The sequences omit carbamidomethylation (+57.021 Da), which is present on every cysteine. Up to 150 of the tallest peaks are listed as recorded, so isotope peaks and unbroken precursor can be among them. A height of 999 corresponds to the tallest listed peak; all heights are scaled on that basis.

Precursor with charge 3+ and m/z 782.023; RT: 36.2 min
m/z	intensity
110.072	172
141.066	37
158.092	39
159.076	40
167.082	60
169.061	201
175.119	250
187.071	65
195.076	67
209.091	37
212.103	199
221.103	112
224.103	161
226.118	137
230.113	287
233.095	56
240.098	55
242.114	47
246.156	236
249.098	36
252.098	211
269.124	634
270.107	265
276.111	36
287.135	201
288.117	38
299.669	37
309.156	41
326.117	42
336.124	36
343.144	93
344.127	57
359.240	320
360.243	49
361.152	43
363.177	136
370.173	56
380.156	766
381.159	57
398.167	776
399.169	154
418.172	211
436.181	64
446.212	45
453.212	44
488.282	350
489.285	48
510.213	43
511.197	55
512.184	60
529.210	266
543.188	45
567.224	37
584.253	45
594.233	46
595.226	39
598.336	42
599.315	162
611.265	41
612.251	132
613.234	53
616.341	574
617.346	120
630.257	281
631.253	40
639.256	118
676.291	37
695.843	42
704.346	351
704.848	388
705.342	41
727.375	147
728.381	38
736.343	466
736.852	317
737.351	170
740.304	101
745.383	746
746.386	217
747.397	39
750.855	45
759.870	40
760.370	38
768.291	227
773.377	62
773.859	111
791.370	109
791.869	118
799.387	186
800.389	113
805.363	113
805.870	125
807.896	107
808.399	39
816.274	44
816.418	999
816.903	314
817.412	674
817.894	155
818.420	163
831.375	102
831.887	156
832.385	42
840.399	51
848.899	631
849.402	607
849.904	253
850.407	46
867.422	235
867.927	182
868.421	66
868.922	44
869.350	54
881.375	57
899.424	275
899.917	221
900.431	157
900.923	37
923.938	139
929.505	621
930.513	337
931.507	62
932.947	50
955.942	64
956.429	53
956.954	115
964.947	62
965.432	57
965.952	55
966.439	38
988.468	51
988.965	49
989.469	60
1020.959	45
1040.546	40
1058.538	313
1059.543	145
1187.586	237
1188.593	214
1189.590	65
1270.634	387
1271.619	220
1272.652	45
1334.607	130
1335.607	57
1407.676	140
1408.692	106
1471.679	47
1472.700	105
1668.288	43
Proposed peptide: EGTQMTPQHM(+15.99)EELAEQEIAR - 99%
Mods: oxidation on M10
Formula: C95H154N28O37S2
Monoisotopic mass: 2343.0471 Da
Bonds covered: 16 of 19
Protein match: Cyclic AMP-responsive element-binding protein 3 (CREB3, O43889)
Position in protein: 100-119
Species: Homo sapiens
Precursor neutral mass: 2343.047 Da
Residues the ladder does not order: E1-G2, P7-Q8, H9-M10
Assigned peaks:
- 175.119: y1
- 246.156: y2
- 359.240: y3
- 488.282: y4
- 616.341: y5
- 745.383: y6
- 816.418: y7
- 929.505: y8
- 1058.538: y9
- 1187.586: y10
- 1471.679: y12
- 736.343: y12²⁺
- 848.899: y14²⁺
- 899.424: y15²⁺
- 964.947: y16²⁺
- 187.071: b2
- 288.117: b3
- 158.092: y1-NH3
- 599.315: y5-NH3
- 299.669: y5-H2O²⁺
- 727.375: y6-H2O
- 799.387: y7-NH3
- 1407.676: y12-CH4SO
- 704.346: y12-CH4SO²⁺
- 791.370: y13-H2O²⁺
- 816.903: y14-CH4SO²⁺
- 867.422: y15-CH4SO²⁺
- 932.947: y16-CH4SO²⁺
- 955.942: y16-H2O²⁺
- 956.429: y16-NH3²⁺
- 169.061: b2-H2O
- 270.107: b3-H2O
- 398.167: b4-H2O
- 529.210: b5-H2O
- 630.257: b6-H2O
- 159.076: a2
- 212.103: int. TQ-H2O
- 226.118: int. PQ
- 230.113: int. TQ
- 233.095: int. MT
- 269.124: int. GTQ-H2O
- 287.135: int. GTQ
- 343.144: int. TQM-H2O
- 361.152: int. TQM
- 363.177: int. PQH
- 418.172: int. GTQM
- 510.213: int. PQHM(+15.99)
- 543.188: int. HM(+15.99)EE
- 639.256: int. PQHM(+15.99)E
- 110.072: immonium H
- 360.243: y3 isotope
- 399.169: b4-H2O isotope
- 489.285: y4 isotope
- 617.346: y5 isotope
- 704.848: y12-CH4SO²⁺ isotope
- 728.381: y6-H2O isotope
- 746.386: y6 isotope
- 791.869: y13-H2O²⁺ isotope
- 800.389: y7-NH3 isotope
- 849.402: y14²⁺ isotope
- 849.904: y14²⁺ 2nd isotope
- 850.407: y14²⁺ 3rd isotope
- 867.927: y15-CH4SO²⁺ isotope
- 868.421: y15-CH4SO²⁺ 2nd isotope
- 868.922: y15-CH4SO²⁺ 3rd isotope
- 930.513: y8 isotope
- 1059.543: y9 isotope
- 1188.593: y10 isotope
- 1189.590: y10 2nd isotope
- 1408.692: y12-CH4SO isotope

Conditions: The sample originates from Homo sapiens. Digestion was done with trypsin. Fragmentation was done with HCD.